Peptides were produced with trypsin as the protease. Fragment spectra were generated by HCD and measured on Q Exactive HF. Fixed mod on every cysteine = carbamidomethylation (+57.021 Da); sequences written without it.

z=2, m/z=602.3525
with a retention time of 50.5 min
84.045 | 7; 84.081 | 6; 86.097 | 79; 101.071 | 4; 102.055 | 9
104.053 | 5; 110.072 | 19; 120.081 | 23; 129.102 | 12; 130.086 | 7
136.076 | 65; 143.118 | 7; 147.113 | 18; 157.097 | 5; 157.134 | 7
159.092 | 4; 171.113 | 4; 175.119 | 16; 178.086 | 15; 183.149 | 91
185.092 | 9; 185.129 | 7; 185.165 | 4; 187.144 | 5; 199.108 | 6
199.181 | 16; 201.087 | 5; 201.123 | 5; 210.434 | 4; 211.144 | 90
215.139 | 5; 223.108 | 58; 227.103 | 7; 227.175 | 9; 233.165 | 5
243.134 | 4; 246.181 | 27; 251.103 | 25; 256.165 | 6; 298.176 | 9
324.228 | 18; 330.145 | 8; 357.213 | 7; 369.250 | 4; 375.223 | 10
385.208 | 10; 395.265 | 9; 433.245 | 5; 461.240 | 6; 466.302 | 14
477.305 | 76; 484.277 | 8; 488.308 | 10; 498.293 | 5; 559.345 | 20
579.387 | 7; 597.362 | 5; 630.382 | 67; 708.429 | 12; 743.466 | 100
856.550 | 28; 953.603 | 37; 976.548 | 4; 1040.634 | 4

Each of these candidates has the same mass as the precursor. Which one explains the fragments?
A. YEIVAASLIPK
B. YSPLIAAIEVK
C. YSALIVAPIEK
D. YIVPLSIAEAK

Choice B, YSPLIAAIEVK.

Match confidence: near certain
Annotation: 84.045 (Imm-E-18); 84.081 (Imm-K-17); 86.097 (Imm-L/I); 102.055 (Imm-E); 129.102 (y1-18); 130.086 (y1-17); 136.076 (Imm-Y); 147.113 (y1); 157.097 (int. SP-28); 157.134 (int. IA-28); 183.149 (int. PL-28); 185.092 (int. SP); 185.129 (int. IA); 199.181 (int. LI-28); 211.144 (int. PL); 215.139 (int. IE-28); 223.108 (a2); 227.175 (int. LI); 243.134 (int. IE); 246.181 (y2); 251.103 (b2); 256.165 (int. IAA); 298.176 (int. SPL); 324.228 (int. PLI); 330.145 (b3-18); 357.213 (y3-18); 369.250 (int. LIAA); 375.223 (y3); 385.208 (int. AAIE); 395.265 (int. PLIA); 433.245 (a4); 461.240 (b4); 466.302 (int. PLIAA); 477.305 (y9^2); 488.308 (y4); 559.345 (y5); 579.387 (int. PLIAAI); 630.382 (y6); 743.466 (y7); 856.550 (y8); 953.603 (y9); 1040.634 (y10)